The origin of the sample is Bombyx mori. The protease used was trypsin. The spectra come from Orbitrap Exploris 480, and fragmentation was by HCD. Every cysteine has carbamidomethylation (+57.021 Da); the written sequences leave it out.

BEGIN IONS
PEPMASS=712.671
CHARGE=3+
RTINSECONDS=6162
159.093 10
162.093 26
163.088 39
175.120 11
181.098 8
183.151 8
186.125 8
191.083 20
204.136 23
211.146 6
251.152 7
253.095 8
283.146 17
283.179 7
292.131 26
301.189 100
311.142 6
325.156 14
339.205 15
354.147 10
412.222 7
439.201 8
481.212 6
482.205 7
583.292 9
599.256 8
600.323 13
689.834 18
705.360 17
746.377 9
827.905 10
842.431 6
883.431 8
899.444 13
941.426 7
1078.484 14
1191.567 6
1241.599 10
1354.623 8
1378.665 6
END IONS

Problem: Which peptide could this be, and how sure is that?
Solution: [+43.0058]-FYQYIHDQVGHGAFEPGK (highly likely)

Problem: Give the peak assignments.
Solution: 204.136: y2, 301.189: y3, 705.360: y7, 899.444: y9, 1241.599: y12, 1378.665: y13, 689.834: y13^2, 746.377: y14^2, 827.905: y15^2, 191.083: b1, 354.147: b2, 482.205: b3, 186.125: y2-H2O, 283.179: y3-H2O, 412.222: y4-H2O, 883.431: y16-NH3^2, 439.201: b6-H2O^2, 163.088: a1, 251.152: internal-IH, 253.095: internal-HD, 292.131: internal-YQ

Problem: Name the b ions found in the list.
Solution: b1, b2 and b3.

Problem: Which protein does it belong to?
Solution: Egg-specific protein (693022, Q17219), residues 377 to 394.

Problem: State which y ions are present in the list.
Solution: y2, y3, y7, y9, y12, y13, y14 and y15.

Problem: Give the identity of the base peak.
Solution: The ion y3 gives the peak at m/z 301.189; it corresponds to the last 3 residues (PGK), charge 1+.